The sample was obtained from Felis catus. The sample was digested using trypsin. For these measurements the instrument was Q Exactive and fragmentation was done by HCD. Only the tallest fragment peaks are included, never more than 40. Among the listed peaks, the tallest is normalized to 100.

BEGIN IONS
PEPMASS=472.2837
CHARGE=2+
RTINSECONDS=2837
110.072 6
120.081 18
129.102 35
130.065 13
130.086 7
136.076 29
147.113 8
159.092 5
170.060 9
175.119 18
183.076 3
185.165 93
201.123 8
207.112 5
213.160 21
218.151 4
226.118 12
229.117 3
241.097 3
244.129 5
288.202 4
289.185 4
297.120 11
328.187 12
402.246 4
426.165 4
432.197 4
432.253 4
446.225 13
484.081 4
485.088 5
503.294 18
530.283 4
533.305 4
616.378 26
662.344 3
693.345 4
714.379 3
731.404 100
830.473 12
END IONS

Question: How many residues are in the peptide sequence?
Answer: It contains 8 residues.

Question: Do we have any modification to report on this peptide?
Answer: Modifications to report: none.

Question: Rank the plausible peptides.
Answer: LVDITNIR (99%)

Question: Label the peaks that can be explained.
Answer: 175.119 -> y1; 185.165 -> a2; 201.123 -> internal DI-28; 213.160 -> b2; 229.117 -> internal DI; 288.202 -> y2; 328.187 -> b3; 402.246 -> y3; 503.294 -> y4; 616.378 -> y5; 714.379 -> y6-17; 731.404 -> y6; 830.473 -> y7

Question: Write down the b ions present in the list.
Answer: b2 and b3.

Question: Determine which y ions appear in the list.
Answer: y1, y2, y3, y4, y5, y6 and y7.

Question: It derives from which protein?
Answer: Transketolase (TKT, A0ABI7YVR3), residues 358 to 365.